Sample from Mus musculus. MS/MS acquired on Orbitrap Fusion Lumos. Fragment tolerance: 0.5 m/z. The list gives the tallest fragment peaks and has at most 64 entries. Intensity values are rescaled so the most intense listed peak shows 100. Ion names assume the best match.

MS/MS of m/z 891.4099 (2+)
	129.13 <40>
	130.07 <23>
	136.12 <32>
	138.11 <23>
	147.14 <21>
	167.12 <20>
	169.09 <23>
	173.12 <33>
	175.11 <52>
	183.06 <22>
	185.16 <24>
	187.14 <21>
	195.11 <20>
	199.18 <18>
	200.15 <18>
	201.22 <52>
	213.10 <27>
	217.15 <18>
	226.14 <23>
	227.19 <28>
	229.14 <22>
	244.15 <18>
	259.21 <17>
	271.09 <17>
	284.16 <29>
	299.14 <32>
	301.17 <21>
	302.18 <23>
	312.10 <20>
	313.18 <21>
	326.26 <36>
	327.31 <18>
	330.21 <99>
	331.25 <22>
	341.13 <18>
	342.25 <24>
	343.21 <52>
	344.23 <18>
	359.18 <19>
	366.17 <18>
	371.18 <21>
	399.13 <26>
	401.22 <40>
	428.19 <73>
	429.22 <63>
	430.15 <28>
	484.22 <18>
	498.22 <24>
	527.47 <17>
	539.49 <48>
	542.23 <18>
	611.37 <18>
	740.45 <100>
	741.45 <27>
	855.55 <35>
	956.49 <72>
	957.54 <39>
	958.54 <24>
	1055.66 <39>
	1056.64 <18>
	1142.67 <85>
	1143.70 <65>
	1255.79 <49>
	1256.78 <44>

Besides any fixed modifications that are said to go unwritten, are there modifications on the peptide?
Yes. Modification list: phosphorylation on S1.

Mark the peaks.
175.11 -> y1 +R, 343.21 -> y3 +PA, 539.49 -> y5 +PV, 740.45 -> y8 +GGS, 855.55 -> y9 +D, 956.49 -> y10 +T, 1055.66 -> y11 +V, 1142.67 -> y12 +S, 1255.79 -> y13 +L, 299.14 -> b2 +S[+79.9663]M, 428.19 -> b3 +E, 229.14 -> y2-NH3, 326.26 -> y3-NH3, 201.22 -> b2-H3PO4, 330.21 -> b3-H3PO4, 542.23 -> b5-H3PO4, 271.09 -> a2, 741.45 -> y8 iso1, 957.54 -> y10 iso1, 1056.64 -> y11 iso1, 1143.70 -> y12 iso1, 1256.78 -> y13 iso1

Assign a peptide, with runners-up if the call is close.
1) S[+79.9663]MEVLSVTDGGSPVPAR | 99%